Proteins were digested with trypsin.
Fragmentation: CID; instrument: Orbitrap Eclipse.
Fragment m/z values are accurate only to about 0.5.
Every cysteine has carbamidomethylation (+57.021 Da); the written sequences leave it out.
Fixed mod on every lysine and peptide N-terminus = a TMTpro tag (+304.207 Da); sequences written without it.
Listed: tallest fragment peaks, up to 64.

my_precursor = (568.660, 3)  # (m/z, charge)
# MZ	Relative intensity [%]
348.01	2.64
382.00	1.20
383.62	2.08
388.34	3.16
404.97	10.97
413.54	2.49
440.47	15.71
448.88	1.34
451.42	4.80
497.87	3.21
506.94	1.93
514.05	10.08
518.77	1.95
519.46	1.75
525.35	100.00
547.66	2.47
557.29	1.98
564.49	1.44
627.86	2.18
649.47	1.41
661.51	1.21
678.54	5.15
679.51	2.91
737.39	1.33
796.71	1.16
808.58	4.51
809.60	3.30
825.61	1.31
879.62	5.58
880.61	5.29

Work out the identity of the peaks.
y3 = 678.54; y4²⁺ = 413.54; b5²⁺ = 404.97; b6 = 879.62; b6²⁺ = 440.47; b7²⁺ = 514.05; y3 13C = 679.51

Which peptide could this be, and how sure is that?
SMDVAAFNKI, probability 99%